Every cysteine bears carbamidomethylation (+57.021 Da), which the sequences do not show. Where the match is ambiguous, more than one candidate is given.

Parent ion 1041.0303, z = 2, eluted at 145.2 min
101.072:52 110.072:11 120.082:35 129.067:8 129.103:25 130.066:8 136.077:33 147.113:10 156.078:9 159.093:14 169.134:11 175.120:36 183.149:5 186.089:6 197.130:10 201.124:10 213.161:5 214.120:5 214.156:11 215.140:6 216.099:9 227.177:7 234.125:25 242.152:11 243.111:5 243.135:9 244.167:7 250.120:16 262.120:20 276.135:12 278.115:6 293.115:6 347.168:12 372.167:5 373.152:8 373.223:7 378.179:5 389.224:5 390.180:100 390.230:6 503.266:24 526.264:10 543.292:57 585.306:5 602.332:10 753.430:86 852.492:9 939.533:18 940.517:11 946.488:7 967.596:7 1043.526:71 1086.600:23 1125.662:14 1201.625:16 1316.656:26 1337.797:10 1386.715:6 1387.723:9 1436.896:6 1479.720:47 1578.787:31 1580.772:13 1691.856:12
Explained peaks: 101.072 = imm. Q | 120.082 = imm. F | 136.077 = imm. Y | 169.134 = VP-CO internal | 175.120 = y1 | 197.130 = VP internal | 213.161 = IV internal | 214.156 = QI-CO internal | 234.125 = a2 | 242.152 = QI internal | 262.120 = b2 | 276.135 = FQ internal | 347.168 = y3 | 372.167 = b3-H2O | 373.152 = b3-NH3 | 390.180 = b3 | 503.266 = b4 | 526.264 = y5-NH3 | 543.292 = y5 | 585.306 = b5-NH3 | 602.332 = b5 | 753.430 = y7 | 852.492 = y8 | 939.533 = y9 | 1086.600 = y10 | 1201.625 = y11 | 1316.656 = y12 | 1479.720 = y13 | 1578.787 = y14
Potential peptides: {"NFQIVYDDFSVPIPVGDR": "99%"}
Calculated mass: 2080.0266 Da
Error: +9.4 ppm
Matched intensity: 67%
Bond coverage: 13 of 17
Residues whose order the peaks leave open: N1-F2, P12-I13, P14-V15, G16-D17

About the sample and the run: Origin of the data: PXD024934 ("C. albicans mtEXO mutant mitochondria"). Origin (species): Candida albicans. Conditions of this sample: material: isolated mitochondria; extract: FASP trypsin digest. Peptides were generated by digestion with trypsin. Mass spectrometer: LTQ Orbitrap Elite. Fragmentation method: HCD.